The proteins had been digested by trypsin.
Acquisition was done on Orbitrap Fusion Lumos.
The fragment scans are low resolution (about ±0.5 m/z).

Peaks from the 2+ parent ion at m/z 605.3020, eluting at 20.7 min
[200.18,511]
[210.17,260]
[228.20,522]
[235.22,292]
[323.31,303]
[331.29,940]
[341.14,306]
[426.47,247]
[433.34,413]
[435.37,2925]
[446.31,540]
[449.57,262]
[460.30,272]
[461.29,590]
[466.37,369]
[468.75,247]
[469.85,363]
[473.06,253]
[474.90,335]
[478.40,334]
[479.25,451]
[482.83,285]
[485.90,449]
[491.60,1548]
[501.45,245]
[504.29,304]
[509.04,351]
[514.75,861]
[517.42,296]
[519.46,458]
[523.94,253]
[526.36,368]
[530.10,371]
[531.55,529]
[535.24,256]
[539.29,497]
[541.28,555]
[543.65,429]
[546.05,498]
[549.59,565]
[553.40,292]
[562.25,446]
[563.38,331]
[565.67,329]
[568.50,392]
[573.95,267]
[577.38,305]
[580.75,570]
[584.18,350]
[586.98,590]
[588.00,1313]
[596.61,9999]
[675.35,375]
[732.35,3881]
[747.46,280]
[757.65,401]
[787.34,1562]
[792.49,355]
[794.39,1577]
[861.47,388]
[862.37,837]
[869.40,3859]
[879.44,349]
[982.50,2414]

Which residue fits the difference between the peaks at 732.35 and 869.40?
The spacing of 137.05 matches histidine (H), whose residue mass is 137.06.

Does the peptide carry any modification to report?
No, there is none to report.

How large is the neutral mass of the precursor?
The m/z less the proton mass (1.00728), all multiplied by 2, is 1208.589 Da.

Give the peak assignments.
331.29 y3 +VGR; 446.31 y4 +D; 675.35 y6 +ND; 732.35 y7 +G; 869.40 y8 +H; 435.37 y8^2+; 982.50 y9 +I; 491.60 y9^2+; 228.20 b2 +QV; 478.40 b4 +IH; 879.44 b8; 210.17 b2-18; 323.31 b3-18; 460.30 b4-18; 461.29 b4-17; 517.42 b5-18; 747.46 b7-17; 861.47 b8-18; 862.37 b8-17; 200.18 a2; 596.61 parent-18^2+

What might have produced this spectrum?
- QVIHGNDDVGR (prob. 99%)

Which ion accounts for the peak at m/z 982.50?
What appears at m/z 982.50 is y9, namely the last 9 residues (IHGNDDVGR), charge 1+.

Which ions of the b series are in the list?
b2, b4 and b8.

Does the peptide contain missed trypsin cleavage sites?
No missed sites.